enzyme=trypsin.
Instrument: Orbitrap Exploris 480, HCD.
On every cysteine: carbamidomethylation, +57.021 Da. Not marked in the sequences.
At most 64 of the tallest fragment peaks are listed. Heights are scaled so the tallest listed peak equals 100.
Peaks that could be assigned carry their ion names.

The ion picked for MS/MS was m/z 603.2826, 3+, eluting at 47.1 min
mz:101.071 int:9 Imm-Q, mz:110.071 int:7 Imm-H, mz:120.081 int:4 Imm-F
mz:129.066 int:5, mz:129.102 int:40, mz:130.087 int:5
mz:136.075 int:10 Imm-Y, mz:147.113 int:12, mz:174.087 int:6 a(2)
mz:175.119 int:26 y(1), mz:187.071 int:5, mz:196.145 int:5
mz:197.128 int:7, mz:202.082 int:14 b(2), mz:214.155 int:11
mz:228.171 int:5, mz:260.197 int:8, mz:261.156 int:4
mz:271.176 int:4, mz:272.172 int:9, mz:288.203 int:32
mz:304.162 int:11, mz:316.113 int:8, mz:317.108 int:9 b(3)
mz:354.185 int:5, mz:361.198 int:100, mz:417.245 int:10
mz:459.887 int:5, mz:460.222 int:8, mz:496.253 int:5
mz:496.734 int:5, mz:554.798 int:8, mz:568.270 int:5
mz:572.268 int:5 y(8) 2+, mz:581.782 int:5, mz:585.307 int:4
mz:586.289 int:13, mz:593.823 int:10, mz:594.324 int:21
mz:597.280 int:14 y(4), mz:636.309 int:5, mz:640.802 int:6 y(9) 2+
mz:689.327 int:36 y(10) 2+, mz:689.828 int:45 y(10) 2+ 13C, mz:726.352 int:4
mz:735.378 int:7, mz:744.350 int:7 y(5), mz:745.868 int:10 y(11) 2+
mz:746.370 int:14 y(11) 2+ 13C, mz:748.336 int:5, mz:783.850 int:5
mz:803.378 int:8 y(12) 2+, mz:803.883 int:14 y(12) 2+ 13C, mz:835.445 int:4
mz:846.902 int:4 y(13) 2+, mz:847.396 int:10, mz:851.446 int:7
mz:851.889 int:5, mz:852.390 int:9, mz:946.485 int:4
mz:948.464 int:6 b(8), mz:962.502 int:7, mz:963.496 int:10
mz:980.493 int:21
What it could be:
* NSDLPHRQDFCYVR selected as M+1	90%
Monoisotopic mass: 1805.8268 Da
Explained intensity: 35%
Order not shown by the fragments: R7-Q8, C11-V13